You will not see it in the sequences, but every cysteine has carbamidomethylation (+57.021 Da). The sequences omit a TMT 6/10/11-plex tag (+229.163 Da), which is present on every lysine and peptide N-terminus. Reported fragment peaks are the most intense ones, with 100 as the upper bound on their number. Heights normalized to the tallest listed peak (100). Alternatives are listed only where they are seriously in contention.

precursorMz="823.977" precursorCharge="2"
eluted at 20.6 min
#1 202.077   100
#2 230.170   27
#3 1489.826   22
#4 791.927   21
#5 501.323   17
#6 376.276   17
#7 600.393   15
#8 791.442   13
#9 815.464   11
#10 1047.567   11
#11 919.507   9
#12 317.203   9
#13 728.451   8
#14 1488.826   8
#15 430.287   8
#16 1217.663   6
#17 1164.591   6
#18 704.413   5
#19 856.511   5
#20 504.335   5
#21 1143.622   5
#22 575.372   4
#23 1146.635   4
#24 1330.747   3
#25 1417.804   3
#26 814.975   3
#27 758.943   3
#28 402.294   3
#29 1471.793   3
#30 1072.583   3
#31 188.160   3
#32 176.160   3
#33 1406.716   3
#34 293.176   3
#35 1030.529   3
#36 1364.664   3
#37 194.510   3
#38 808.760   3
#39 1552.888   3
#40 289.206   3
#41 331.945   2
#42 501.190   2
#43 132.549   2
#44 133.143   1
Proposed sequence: SLAVQQSEAQK 0.99
Elemental formula: C65[13C]8H125N17[15N]2O23
Matched intensity: 50%
Bond coverage: 10 of 10
Matched peaks:
- 230.170: intact tag
- 289.206: a1
- 317.203: b1
- 376.276: y1
- 402.294: a2
- 430.287: b2
- 501.323: b3
- 504.335: y2
- 575.372: y3
- 600.393: b4
- 704.413: y4
- 728.451: b5
- 791.442: y5
- 814.975: prec-18^2
- 815.464: prec-17^2
- 856.511: b6
- 919.507: y6
- 1030.529: y7-17
- 1047.567: y7
- 1072.583: b8
- 1143.622: b9
- 1146.635: y8
- 1217.663: y9
- 1330.747: y10

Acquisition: Sampled organism(s): Chryseobacterium sp. P567. The sample: strain: WX1; material: cells; time: 24 h; medium: doxycycline degradation medium. The proteins had been digested by trypsin. Peptides were fragmented with HCD and the spectra were recorded on Orbitrap Exploris 480.